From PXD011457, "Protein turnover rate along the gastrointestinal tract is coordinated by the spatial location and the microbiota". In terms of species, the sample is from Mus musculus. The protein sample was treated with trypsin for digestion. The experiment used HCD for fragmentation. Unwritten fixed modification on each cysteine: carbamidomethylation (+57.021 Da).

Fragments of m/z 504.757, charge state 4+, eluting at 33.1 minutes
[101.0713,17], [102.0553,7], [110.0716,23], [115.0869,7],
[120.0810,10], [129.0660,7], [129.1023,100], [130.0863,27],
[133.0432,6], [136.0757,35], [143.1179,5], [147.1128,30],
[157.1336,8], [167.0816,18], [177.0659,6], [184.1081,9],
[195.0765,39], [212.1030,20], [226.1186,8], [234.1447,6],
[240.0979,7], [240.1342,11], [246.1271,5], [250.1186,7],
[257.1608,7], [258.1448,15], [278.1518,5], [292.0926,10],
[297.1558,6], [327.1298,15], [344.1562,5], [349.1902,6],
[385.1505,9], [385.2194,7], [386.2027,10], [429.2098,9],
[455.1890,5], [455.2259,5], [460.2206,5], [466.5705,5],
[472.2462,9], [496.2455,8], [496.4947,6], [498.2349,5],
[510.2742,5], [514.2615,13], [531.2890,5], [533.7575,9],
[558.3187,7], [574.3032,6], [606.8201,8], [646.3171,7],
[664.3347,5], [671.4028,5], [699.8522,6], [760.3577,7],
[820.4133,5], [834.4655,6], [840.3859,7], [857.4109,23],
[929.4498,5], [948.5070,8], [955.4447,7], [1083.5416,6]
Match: NPNYIRCIKPNDQQQK (good)
Modified residues: only the fixed ones
Molecular formula: C85H138N28O27S
Monoisotopic mass: 2015.0007 Da
Source protein: Unconventional myosin-Ia (Myo1a, O88329)
Location: 582-597
Species: Mus musculus
Observed mass: 2014.999 Da
Fragment assignments: 147.1128: y1 +K, 531.2890: y4 +QQQ, 646.3171: y5 +D, 760.3577: y6 +N, 857.4109: y7 +P, 429.2098: y7++, 472.2462: y11+++, 212.1030: b2 +NP, 129.1023: y1-H2O, 130.0863: y1-NH3, 257.1608: y2-H2O, 258.1448: y2-NH3, 385.2194: y3-H2O, 386.2027: y3-NH3, 514.2615: y4-NH3, 840.3859: y7-NH3, 195.0765: b2-NH3, 184.1081: a2, 327.1298: internal PND, 455.1890: internal PNDQ, 455.2259: internal KPND, 558.3187: internal RCIK, 101.0713: imm Q, 133.0432: imm C(cam), 136.0757: imm Y